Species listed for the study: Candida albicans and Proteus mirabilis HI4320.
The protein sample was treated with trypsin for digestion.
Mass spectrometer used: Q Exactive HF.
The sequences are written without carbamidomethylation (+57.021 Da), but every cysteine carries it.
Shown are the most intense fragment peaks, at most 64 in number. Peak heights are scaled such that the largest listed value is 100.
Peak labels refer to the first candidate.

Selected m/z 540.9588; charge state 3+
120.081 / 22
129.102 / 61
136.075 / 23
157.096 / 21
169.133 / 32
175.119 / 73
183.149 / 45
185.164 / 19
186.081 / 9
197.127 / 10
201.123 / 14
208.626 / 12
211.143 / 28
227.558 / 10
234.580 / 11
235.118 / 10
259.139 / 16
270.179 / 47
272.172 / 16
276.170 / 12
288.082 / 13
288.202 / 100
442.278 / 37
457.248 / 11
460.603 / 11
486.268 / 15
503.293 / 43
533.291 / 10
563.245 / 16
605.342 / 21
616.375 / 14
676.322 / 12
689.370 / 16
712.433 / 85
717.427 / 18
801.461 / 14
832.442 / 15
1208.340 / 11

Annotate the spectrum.
175.12 = y1+ | 503.29 = y4+ | 616.38 = y5+ | 717.43 = y6+ | 276.17 = b2+ | 563.25 = b5+ | 486.27 = y4-NH3+ | 288.08 = internal-GDD | 120.08 = immonium F

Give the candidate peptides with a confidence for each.
FKGDDILDTINLTR
Probability: 98%

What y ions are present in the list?
y1, y4, y5 and y6.

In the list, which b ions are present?
b2 and b5.

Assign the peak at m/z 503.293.
m/z 503.293, ion y4+, the last 4 residues (NLTR), charge 1+.

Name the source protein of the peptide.
Elongation factor P-like protein (PMI0835, B4ETA2, Proteus mirabilis), residues 56 to 69.